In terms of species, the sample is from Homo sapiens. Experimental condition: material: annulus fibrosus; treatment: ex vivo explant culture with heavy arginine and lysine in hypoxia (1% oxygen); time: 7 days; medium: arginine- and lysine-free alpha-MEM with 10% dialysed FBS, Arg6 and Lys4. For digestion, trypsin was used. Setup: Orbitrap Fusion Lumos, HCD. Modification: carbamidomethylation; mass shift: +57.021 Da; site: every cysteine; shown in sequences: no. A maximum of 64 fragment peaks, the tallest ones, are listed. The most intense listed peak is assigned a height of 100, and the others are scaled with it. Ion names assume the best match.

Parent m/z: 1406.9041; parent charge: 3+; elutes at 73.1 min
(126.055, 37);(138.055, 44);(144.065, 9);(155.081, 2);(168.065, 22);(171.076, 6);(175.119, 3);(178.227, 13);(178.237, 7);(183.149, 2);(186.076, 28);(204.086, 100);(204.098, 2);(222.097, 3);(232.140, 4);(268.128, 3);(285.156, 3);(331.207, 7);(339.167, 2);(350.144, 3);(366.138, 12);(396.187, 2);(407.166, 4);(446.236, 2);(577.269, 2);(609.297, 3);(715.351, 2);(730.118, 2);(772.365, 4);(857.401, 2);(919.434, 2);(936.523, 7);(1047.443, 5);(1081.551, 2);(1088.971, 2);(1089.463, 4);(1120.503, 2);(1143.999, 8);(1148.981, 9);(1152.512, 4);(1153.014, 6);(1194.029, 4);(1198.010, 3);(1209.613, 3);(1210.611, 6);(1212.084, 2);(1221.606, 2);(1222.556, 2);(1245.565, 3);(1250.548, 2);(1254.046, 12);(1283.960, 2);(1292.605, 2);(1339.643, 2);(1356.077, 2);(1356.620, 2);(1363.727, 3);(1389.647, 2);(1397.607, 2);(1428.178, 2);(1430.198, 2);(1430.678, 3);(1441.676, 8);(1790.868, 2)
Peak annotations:
| m/z | ion |
|---|---|
| 175.119 | y1 +R |
| 232.140 | y2 +G |
| 331.207 | y3 +V |
| 446.236 | y4 +D |
| 609.297 | y5 +Y |
| 772.365 | y6 +Y |
| 919.434 | y7 +F |
| 1120.503 | y9 +NS |
| 1292.605 | y11 +AT |
| 1047.443 | y17++ |
| 183.149 | a2 |
| 138.055 | ox HexNAc fragment |
| 144.065 | ox HexNAc fragment |
| 168.065 | ox HexNAc-2H2O |
| 186.076 | ox HexNAc-H2O |
| 204.086 | ox HexNAc |
| 366.138 | ox HexHexNAc |
| 1152.512 | Y0++ |
| 1254.046 | Y1++ |
| 350.144 | int. PHD |
| 1153.014 | Y0++ iso1 |
Best match: LPHDCFQNATNSFYYDVGR carrying about 1915 Da of N-glycan of unsettled composition
How sure: 90%
Measured neutral mass: 4217.690 Da